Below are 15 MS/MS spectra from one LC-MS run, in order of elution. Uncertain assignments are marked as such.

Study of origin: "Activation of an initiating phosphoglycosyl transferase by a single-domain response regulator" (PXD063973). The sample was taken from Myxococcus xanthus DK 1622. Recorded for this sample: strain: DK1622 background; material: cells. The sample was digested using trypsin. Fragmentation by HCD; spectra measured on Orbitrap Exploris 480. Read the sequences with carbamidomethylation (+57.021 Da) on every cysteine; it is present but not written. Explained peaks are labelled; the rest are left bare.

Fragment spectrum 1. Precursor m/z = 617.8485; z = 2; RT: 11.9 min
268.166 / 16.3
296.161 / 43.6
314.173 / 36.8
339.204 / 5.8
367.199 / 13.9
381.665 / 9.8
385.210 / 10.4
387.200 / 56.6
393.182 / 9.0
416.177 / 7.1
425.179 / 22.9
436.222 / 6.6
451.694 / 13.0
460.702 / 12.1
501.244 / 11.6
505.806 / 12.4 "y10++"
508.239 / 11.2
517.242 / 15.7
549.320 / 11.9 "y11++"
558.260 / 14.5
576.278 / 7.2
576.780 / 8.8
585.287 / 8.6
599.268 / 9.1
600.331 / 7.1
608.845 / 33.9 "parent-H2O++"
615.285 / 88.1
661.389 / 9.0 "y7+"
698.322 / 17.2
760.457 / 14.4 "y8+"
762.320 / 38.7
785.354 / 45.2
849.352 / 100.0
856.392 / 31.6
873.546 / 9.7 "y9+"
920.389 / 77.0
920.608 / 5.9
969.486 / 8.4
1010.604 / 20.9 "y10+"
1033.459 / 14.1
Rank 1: HSHLVLTSAAAK (very likely)
Calculated monoisotopic mass: 1233.6830 Da
Precursor error: -0.4 ppm
Bonds covered: 5 of 11
Organism: Myxococcus xanthus
Residues the ladder does not order: L6-K12
Apparently also in the isolation window: EALASM[Oxidation]GGNPDR/2 at m/z 617.28, with 314.173 = b3+; 385.210 = b4+; 387.200 = y3+; 501.244 = y4+; 615.285 = y6+; 762.320 = y7+; 849.352 = y8+; 920.389 = y9+

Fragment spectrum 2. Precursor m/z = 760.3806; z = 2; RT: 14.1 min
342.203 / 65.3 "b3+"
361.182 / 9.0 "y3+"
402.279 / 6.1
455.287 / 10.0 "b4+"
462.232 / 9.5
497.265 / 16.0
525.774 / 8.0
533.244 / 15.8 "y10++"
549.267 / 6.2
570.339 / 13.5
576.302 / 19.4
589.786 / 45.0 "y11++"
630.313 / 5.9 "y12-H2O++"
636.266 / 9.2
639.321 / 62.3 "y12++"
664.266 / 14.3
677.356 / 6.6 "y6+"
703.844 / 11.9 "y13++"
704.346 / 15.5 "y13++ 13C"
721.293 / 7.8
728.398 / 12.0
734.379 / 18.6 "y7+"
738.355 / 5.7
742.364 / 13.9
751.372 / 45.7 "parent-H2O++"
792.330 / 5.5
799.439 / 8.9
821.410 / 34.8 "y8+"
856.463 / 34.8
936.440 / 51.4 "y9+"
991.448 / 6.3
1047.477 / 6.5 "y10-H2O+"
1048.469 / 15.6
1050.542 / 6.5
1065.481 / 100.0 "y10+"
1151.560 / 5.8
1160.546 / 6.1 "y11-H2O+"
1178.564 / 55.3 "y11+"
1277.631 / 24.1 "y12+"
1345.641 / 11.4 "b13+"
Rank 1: LEVIEDSGSTKADR (near certain)
Calculated monoisotopic mass: 1518.7526 Da
Precursor error: -3.9 ppm
Bonds covered: 10 of 13
Organism: Myxococcus xanthus
Residues the ladder does not order: S9-K11, A12-D13

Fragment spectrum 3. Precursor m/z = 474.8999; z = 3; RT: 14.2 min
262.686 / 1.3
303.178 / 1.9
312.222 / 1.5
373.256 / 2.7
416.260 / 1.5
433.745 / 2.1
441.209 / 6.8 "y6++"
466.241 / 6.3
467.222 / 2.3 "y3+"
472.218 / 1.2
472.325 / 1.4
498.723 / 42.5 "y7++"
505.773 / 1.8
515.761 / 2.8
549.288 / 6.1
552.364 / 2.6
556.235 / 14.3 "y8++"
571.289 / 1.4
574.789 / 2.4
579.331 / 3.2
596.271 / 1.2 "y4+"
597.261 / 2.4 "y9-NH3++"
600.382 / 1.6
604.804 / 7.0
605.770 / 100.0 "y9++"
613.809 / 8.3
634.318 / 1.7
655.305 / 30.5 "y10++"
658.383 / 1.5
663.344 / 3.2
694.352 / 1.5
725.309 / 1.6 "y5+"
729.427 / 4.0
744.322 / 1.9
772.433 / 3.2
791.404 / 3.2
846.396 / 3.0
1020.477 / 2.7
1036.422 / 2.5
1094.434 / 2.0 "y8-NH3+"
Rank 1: LVVDDREEYER (near certain)
Calculated monoisotopic mass: 1421.6787 Da
Precursor error: -0.6 ppm
Bonds covered: 8 of 10
Organism: Myxococcus xanthus
Residues the ladder does not order: Y9-R11
Apparently also in the isolation window: KRPAVVGDQVVVR/3 at m/z 474.96, with 373.256 = y3+; 472.325 = y4+; 552.364 = b5+; 600.382 = y5+; 772.433 = y7+

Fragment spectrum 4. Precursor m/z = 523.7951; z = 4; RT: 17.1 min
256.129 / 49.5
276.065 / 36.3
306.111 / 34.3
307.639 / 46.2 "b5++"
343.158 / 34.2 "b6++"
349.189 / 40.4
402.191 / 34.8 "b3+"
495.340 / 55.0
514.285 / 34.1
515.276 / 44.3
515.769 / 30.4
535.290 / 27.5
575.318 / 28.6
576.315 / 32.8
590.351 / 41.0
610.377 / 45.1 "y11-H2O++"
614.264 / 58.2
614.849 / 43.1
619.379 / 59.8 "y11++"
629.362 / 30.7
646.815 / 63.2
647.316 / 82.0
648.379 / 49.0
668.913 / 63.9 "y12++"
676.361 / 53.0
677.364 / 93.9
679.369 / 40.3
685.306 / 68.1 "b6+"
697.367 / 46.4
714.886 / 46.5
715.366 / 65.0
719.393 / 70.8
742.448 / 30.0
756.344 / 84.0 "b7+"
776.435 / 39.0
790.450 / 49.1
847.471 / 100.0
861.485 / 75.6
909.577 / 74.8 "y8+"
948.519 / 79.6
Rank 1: MRNPDAAVEAKPVVELKPK (very likely)
Calculated monoisotopic mass: 2091.1510 Da
Precursor error: +0.1 ppm
Bonds covered: 6 of 18
Organism: Myxococcus xanthus
Residues the ladder does not order: M1-N3, P4-D5, E9-K11, P12-K19

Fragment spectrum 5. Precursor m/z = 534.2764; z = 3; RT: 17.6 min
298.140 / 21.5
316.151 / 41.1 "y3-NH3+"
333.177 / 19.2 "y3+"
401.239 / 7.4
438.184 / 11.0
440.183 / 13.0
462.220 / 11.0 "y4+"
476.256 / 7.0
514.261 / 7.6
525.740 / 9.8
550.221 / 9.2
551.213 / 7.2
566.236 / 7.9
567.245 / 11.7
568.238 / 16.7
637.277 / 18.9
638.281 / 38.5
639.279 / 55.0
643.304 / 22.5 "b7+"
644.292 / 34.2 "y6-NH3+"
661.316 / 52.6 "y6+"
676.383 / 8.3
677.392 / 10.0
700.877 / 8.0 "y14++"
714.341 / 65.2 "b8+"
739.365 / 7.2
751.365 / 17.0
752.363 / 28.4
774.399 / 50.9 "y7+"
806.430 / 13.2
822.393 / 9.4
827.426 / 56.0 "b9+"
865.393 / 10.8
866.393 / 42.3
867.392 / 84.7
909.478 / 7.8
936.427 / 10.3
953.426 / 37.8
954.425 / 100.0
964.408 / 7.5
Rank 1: AEGDKAAAILQAEGEK (very likely)
Calculated monoisotopic mass: 1599.8104 Da
Precursor error: -1.9 ppm
Bonds covered: 7 of 15
Organism: Myxococcus xanthus
Residues the ladder does not order: A1-E2, G3-A7, Q11-A12, G14-K16

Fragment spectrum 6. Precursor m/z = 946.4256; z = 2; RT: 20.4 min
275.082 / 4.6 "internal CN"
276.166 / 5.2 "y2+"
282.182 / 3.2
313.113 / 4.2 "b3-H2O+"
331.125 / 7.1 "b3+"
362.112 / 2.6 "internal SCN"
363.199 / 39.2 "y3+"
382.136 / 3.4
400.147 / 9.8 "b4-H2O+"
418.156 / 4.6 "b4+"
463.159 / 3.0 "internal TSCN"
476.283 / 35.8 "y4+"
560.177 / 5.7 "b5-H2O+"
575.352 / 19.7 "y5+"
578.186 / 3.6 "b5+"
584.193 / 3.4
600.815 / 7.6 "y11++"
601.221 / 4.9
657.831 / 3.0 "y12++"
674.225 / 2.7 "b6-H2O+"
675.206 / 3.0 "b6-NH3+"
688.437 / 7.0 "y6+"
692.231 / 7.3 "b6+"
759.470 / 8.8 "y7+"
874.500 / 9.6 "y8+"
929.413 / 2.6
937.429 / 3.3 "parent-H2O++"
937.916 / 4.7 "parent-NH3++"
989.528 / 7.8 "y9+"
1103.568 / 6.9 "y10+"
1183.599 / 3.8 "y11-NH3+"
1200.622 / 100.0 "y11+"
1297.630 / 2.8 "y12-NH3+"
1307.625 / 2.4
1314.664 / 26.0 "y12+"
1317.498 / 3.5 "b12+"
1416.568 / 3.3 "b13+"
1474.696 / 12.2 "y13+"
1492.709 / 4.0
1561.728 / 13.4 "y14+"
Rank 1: NDTSCNPNDDALVISTR (near certain)
Calculated monoisotopic mass: 1890.8378 Da
Precursor error: -0.6 ppm
Bonds covered: 13 of 16
Organism: Myxococcus xanthus
Residues the ladder does not order: N1-T3, T16-R17

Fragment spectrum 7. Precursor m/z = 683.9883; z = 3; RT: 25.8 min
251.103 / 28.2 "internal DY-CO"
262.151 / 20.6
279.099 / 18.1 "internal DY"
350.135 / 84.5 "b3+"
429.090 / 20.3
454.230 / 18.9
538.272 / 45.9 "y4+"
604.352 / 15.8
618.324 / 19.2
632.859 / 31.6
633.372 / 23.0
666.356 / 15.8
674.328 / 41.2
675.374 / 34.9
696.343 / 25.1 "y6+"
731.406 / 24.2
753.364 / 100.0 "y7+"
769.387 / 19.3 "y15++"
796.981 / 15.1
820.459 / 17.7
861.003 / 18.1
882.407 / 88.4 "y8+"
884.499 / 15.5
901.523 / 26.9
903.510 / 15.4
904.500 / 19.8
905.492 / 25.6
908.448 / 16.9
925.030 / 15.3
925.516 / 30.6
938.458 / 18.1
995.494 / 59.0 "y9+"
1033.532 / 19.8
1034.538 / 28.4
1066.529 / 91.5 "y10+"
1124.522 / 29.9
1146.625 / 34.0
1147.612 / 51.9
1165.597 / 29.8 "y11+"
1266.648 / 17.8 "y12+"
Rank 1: SFDYAEATVALEGGTPHER (near certain)
Calculated monoisotopic mass: 2048.9439 Da
Precursor error: -0.4 ppm
Bonds covered: 10 of 18
Organism: Myxococcus xanthus
Residues the ladder does not order: S1-D3, A5-A7, G14-T15, P16-R19

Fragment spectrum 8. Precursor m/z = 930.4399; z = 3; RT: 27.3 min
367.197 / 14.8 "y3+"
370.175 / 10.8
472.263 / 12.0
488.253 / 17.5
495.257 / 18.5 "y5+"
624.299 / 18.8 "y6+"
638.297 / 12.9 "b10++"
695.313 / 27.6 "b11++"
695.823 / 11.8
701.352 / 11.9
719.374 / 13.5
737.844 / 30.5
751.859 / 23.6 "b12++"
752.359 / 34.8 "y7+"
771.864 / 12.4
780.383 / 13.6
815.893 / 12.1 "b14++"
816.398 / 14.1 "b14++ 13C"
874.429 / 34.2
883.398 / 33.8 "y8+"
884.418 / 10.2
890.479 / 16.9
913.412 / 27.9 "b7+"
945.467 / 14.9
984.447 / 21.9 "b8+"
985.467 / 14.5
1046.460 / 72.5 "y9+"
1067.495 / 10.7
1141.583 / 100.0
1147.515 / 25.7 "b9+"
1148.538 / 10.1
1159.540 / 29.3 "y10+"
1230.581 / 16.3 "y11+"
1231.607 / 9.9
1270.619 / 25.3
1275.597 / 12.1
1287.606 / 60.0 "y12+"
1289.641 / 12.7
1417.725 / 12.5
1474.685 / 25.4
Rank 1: YNQEHLQAYQNLGAIYMQEGAYGK (near certain)
Calculated monoisotopic mass: 2788.2915 Da
Precursor error: +2.3 ppm
Bonds covered: 14 of 23
Organism: Myxococcus xanthus
Residues the ladder does not order: Y1-Q7, G20-A21, Y22-K24

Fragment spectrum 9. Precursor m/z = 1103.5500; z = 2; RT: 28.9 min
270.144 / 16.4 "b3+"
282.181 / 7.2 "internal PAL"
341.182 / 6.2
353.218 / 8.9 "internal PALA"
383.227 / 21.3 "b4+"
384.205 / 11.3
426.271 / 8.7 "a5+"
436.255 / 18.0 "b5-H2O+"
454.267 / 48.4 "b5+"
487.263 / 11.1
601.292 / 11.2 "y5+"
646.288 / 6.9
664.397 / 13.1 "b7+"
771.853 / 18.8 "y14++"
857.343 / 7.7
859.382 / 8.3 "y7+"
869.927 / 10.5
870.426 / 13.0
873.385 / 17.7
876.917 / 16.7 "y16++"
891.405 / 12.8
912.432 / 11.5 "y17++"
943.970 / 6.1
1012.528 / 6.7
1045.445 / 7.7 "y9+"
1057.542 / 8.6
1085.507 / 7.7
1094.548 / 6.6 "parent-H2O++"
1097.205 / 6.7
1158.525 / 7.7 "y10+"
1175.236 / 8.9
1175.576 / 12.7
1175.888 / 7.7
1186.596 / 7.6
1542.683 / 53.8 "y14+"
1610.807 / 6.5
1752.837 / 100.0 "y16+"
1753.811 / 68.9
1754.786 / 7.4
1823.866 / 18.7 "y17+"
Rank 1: TPALAPLPESALADEEPEEAR (very likely)
Calculated monoisotopic mass: 2205.0801 Da
Precursor error: +2.4 ppm
Bonds covered: 8 of 20
Organism: Myxococcus xanthus
Residues the ladder does not order: T1-A3, P6-L7, P8-A11, A13-D14, P17-R21

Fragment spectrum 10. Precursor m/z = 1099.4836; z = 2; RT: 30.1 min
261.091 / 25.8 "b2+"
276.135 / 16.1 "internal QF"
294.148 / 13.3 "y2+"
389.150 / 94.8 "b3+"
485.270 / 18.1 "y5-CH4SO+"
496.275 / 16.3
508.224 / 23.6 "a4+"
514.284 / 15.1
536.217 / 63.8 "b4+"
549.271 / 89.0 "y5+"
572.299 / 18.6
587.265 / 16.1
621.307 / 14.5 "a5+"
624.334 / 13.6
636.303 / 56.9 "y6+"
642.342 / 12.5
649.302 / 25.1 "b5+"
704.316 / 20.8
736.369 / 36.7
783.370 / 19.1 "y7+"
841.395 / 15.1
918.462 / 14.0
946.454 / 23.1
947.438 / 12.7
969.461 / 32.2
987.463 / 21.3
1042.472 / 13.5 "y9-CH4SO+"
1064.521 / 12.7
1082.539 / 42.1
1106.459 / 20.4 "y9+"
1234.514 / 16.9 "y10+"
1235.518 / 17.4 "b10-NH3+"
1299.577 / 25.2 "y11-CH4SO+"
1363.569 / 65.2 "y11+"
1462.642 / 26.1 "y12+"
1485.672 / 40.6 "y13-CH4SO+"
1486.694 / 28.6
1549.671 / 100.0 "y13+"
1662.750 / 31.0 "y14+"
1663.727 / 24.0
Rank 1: MEQFISVEQCYFSPSAM[Oxidation]K (near certain)
Calculated monoisotopic mass: 2196.9530 Da
Precursor error: -0.2 ppm
Bonds covered: 12 of 17
Organism: Myxococcus xanthus
Residues the ladder does not order: M1-E2, C10-Y11, P14-A16, M17-K18

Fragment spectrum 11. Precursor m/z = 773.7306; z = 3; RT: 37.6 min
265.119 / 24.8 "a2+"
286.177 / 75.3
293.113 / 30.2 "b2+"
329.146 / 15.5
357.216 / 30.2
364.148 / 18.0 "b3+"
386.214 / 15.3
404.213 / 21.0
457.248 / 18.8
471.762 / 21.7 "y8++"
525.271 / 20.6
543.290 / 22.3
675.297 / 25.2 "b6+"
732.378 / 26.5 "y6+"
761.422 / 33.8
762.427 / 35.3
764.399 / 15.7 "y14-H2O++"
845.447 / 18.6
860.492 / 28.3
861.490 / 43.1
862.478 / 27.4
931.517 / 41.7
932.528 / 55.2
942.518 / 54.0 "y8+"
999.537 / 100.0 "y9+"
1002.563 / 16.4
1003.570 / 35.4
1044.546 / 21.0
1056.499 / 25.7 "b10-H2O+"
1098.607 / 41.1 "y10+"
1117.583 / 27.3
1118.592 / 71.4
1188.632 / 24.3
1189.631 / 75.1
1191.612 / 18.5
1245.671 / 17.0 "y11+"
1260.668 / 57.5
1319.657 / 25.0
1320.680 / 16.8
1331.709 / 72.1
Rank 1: YEAPDVVQATFVGPIDLDEIK (very likely)
Calculated monoisotopic mass: 2318.1682 Da
Precursor error: +0.8 ppm
Bonds covered: 8 of 20
Organism: Myxococcus xanthus
Residues the ladder does not order: Y1-E2, P4-V6, V7-T10, P14-I15, D16-K21
Apparently also in the isolation window: TLAAADAAVMLIDAAK/2 at m/z 772.92, with 286.177 = b3+; 357.216 = b4+; 404.213 = y4+; 761.422 = y7+; 860.492 = y8+; 1002.563 = y10+; 1188.632 = y12+

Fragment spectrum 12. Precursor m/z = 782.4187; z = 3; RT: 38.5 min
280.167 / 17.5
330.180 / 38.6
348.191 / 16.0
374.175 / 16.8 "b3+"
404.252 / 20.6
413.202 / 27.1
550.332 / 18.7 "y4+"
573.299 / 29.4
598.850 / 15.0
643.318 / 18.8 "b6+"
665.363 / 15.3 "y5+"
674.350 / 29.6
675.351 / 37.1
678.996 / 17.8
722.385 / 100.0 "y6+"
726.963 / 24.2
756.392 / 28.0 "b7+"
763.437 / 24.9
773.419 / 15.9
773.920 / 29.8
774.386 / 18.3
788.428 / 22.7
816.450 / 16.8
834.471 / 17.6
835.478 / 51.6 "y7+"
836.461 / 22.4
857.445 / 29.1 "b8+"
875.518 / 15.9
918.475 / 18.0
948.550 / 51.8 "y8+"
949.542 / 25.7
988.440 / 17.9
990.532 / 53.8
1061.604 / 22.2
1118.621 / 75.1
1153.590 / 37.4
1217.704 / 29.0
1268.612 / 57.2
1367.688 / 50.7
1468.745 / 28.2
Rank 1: IMEPTALTPQSEVLLGDYVLR (very likely)
Calculated monoisotopic mass: 2344.2348 Da
Precursor error: -0.2 ppm
Bonds covered: 9 of 20
Organism: Myxococcus xanthus
Residues the ladder does not order: I1-E3, P4-A6, P9-V13, Y18-R21
Apparently also in the isolation window: FTVVGGGLAGLMTTIK/2 at m/z 782.94, with 348.191 = b3+; 763.437 = y7+; 1061.604 = y11+; 1118.621 = y12+

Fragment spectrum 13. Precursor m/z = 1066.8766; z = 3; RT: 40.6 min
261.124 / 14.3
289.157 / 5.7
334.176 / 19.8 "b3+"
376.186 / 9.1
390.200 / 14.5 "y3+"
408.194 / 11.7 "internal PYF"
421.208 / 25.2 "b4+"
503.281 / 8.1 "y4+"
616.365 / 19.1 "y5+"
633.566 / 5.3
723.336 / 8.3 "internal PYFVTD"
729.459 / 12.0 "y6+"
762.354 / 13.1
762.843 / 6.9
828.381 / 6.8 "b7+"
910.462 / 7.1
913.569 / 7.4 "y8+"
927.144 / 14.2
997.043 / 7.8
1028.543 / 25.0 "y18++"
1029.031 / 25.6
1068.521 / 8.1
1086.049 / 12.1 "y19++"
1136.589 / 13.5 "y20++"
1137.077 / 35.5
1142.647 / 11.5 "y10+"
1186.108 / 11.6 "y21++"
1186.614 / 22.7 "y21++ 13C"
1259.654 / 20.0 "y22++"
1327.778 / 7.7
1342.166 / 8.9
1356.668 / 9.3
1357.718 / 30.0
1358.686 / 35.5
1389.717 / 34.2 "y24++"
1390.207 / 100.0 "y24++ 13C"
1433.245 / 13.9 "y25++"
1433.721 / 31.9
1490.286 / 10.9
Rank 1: GYLSPYFVTDPERM[Oxidation]EAALNDALILINEK (very likely)
Calculated monoisotopic mass: 3197.5955 Da
Precursor error: +3.9 ppm
Bonds covered: 13 of 27
Organism: Myxococcus xanthus
Residues the ladder does not order: G1-L3, P5-Y6, P11-L18, N19-D20, A21-L22, N26-K28

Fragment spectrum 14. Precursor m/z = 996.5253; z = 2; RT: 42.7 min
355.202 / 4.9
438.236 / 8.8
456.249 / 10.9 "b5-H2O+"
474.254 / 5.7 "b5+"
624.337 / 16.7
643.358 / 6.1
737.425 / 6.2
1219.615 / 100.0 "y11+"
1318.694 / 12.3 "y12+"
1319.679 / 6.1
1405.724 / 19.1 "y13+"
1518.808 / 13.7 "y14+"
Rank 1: TLSTALSVPLFGVMDAVDR (toss-up)

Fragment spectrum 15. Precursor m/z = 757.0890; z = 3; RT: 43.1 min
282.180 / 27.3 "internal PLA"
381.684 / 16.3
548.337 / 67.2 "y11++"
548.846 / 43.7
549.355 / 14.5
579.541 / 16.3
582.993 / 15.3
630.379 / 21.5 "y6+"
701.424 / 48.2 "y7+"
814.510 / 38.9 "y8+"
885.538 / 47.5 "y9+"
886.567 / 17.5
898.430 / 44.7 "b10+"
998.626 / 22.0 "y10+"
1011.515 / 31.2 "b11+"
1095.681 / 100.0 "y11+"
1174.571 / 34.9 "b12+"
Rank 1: ALVQGAEGGDLYPLALAVLAAEK (very likely)
Calculated monoisotopic mass: 2268.2365 Da
Precursor error: +3.8 ppm
Bonds covered: 8 of 22
Organism: Myxococcus xanthus
Residues the ladder does not order: A1-D10, V18-K23